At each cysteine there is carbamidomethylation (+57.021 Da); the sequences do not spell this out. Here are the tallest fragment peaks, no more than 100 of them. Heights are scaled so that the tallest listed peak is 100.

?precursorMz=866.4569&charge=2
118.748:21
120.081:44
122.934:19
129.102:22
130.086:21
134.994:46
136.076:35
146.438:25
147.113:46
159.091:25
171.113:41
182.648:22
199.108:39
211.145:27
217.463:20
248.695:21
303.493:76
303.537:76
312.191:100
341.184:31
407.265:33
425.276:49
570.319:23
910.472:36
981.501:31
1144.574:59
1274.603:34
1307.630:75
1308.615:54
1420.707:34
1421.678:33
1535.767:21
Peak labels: y1 (147.113); y3 (407.265); y7 (910.472); y8 (981.501); y9 (1144.574); y10 (1307.630); y11 (1420.707); b2 (199.108); b3 (312.191); b4 (425.276); y1-H2O (129.102); y1-NH3 (130.086); a2 (171.113); internal PL (211.145); immonium F (120.081); immonium Y (136.076); immonium W (159.091)
Putative peptide: TPLLYYATESWFIK (0.99)
Precursor mass error: +4.2 ppm
Share of listed intensity explained: 58%
Measured neutral mass: 1730.899 Da

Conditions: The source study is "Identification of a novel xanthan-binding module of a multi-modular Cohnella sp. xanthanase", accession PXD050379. Material from Cohnella sp. was analysed. Experimental condition: strain: 56 VKM B-36720; genome: JAZDQE000000000; material: culture supernatant (secretome); extract: in-gel tryptic digest. Proteins were subjected to digestion with trypsin. The mass spectrometer used was Q Exactive HF, with HCD as the fragmentation method.